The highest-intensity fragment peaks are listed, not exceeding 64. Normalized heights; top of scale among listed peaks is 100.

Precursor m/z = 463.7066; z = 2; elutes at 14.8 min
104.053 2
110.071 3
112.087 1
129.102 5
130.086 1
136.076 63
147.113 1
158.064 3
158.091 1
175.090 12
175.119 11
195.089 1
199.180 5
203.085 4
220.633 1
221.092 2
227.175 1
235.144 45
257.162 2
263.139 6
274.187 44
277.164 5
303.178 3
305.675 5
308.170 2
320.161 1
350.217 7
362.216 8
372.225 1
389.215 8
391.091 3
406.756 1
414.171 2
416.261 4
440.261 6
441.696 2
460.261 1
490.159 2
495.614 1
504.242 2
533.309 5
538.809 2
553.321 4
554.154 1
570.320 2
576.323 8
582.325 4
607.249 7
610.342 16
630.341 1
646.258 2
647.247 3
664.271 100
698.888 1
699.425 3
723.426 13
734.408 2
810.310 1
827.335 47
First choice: VYGCDDVR, 0.99
Formula: C38H59N11O14S | Calculated mass: 925.3964 Da | Precursor mass error: +2.5 ppm | Intensity explained: 70% | Order taken from the database: none
Peak annotations: 664.27 = y6; 136.08 = immonium Y; 827.34 = y7; 235.14 = a2; 274.19 = y2; 175.12 = y1; 389.22 = y3; 607.25 = y5; 263.14 = b2; 647.25 = y6-NH3; 391.09 = internal GCDD; 414.17 = y7++; 504.24 = y4; 646.26 = y6-H2O; 257.16 = y2-NH3; 221.09 = internal YG; 810.31 = y7-NH3; 158.09 = y1-NH3; 320.16 = b3; 112.09 = immonium R-NH3

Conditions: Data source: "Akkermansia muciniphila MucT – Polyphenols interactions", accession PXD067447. The specimen is from Akkermansia muciniphila ATCC BAA-835. Sample conditions: strain: MucT (ATCC BAA-835); material: cells; medium: basal medium; treatment: vehicle control; time: 21 h. The protein sample was treated with trypsin for digestion. Instrument: Orbitrap Exploris 480, HCD.